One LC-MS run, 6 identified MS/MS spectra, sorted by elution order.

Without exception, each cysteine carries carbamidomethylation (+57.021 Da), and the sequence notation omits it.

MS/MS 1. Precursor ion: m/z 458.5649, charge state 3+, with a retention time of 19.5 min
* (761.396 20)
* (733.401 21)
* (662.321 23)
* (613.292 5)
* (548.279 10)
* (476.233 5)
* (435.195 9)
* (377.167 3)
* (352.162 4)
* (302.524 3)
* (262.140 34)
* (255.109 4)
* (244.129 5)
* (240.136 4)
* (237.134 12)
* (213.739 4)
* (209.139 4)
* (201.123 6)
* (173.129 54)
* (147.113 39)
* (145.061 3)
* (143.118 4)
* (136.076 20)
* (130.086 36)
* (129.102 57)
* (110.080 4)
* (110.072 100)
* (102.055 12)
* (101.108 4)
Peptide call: DRYLNVHVDDK (confidence 99%)
PTMs: none
Intensity explained: 82%
Backbone bonds with an ion: 8 of 10
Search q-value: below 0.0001
Neutral mass: 1372.673 Da
Annotated peaks:
Imm-K	101.108
Imm-H	110.072
y1-18	129.102
y1-17	130.086
Imm-Y	136.076
y1	147.113
int(VH-28)	209.139
int(VH)	237.134
y2-18	244.129
b2-17	255.109
y2	262.140
int(HVD)	352.162
y3	377.167
b3	435.195
y4	476.233
b4	548.279
y5	613.292
b5	662.321
a6	733.401
b6	761.396

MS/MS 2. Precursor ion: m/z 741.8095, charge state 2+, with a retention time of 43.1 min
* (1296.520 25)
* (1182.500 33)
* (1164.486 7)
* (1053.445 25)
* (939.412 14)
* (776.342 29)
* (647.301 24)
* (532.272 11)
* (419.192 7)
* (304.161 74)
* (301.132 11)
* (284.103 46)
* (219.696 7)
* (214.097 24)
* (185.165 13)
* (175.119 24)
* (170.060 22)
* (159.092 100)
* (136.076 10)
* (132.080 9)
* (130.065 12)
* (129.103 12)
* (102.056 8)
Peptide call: WNENYEDIDER (confidence 99%)
PTMs: none
Intensity explained: 82%
Backbone bonds with an ion: 10 of 10
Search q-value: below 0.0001
Neutral mass: 1481.604 Da
Annotated peaks:
Imm-E	102.056
Imm-Y	136.076
Imm-W	159.092
y1	175.119
b2-17	284.103
b2	301.132
y2	304.161
y3	419.192
y4	532.272
y5	647.301
y6	776.342
y7	939.412
y8	1053.445
y9-18	1164.486
y9	1182.500
y10	1296.520

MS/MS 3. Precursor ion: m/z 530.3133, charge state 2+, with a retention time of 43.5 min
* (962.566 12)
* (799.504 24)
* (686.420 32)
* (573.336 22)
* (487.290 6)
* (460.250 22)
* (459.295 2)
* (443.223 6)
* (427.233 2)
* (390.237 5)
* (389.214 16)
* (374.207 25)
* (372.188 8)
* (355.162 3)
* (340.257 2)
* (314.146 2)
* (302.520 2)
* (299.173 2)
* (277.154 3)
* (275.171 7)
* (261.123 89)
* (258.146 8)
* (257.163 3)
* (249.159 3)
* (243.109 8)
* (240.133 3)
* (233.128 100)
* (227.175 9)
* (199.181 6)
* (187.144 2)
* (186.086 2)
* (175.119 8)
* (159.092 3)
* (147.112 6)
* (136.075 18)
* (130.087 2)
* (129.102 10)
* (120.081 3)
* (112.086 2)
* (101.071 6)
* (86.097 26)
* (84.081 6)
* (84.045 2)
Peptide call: M[Oxidation]ILLLTSPR (confidence 99%)
PTMs: oxidation on M1
Intensity explained: 72%
Backbone bonds with an ion: 5 of 8
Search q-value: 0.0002
Neutral mass: 1058.612 Da
Annotated peaks:
Imm-L/I	86.097
Imm-R-17	112.086
y1	175.119
int(IL-28)	199.181
int(IL)	227.175
a2	233.128
b2	261.123
int(ILL)	340.257
b3	374.207
y4-17	443.223
y4	460.250
b4	487.290
y5	573.336
y6	686.420
y7	799.504

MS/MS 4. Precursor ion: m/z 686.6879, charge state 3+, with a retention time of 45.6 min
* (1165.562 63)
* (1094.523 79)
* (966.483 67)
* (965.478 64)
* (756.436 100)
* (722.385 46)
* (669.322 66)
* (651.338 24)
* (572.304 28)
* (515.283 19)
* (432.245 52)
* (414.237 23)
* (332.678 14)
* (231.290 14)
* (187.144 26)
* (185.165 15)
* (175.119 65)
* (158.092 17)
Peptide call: RLLAGTSGHAEGWALYAER (confidence 90%)
PTMs: none
Intensity explained: 67%
Backbone bonds with an ion: 7 of 18
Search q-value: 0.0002
Neutral mass: 2057.042 Da
Annotated peaks:
y1-17	158.092
y1	175.119
y5	651.338
y6	722.385
b8	756.436
y8	965.478
y8 13C	966.483
y9	1094.523
y10	1165.562

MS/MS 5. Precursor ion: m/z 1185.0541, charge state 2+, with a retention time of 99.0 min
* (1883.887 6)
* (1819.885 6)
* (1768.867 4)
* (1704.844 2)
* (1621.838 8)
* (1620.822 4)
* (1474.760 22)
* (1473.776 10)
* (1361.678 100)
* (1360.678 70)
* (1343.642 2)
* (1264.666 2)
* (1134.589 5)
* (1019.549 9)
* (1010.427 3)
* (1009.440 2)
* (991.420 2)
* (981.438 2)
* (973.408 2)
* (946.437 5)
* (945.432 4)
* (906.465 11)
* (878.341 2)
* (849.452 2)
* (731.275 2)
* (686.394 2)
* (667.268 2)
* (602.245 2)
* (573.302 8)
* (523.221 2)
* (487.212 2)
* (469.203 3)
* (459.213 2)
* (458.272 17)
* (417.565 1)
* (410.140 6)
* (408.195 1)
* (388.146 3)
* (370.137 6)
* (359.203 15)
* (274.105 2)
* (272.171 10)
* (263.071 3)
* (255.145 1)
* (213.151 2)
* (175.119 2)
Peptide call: GGSGEVDM[Oxidation]FLPEDIGYIDVSPR (confidence 99%)
PTMs: oxidation on M8
Intensity explained: 86%
Backbone bonds with an ion: 16 of 21
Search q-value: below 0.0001
Neutral mass: 2368.094 Da
Annotated peaks:
y1	175.119
y2-17	255.145
int(DM[Oxidation])	263.071
y2	272.171
int(SGE)	274.105
y3	359.203
b5-18	370.137
b5	388.146
int(M[Oxidation]FL)	408.195
int(DM[Oxidation]F)	410.140
y4	458.272
b6-18	469.203
b6	487.212
int(DM[Oxidation]FL)	523.221
y5	573.302
b7	602.245
y6	686.394
b8-18	731.275
y7	849.452
b9-18	878.341
y8	906.465
b10-64	945.432
b10-64 13C	946.437
a10	981.438
b10-18	991.420
b10	1009.440
y9	1019.549
y10	1134.589
y12-17	1343.642
y12	1360.678
y12 13C	1361.678
y13	1473.776
y14	1620.822
y14 13C	1621.838

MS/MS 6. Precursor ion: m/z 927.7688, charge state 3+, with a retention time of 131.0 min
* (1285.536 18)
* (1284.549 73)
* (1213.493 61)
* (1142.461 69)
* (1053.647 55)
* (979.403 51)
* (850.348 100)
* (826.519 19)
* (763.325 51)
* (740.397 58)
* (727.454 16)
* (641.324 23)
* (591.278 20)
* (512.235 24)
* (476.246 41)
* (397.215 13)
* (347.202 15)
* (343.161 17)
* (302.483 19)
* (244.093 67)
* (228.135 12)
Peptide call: DQVGQLVPAVEDFVAAYESGDDETAR (confidence 99%)
PTMs: none
Intensity explained: 83%
Backbone bonds with an ion: 13 of 25
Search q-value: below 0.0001
Neutral mass: 2780.285 Da
Annotated peaks:
int(QV)	228.135
b2	244.093
b3	343.161
y3	347.202
y4	476.246
int(PAVED)	512.235
y5	591.278
b6	641.324
b7	740.397
y7	763.325
y8	850.348
y9	979.403
y10	1142.461
y11	1213.493
y12	1284.549

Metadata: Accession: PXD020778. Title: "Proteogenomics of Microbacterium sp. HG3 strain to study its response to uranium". The biological source of the sample is Microbacterium sp. Digestion enzyme: trypsin. The instrument used was Q Exactive HF.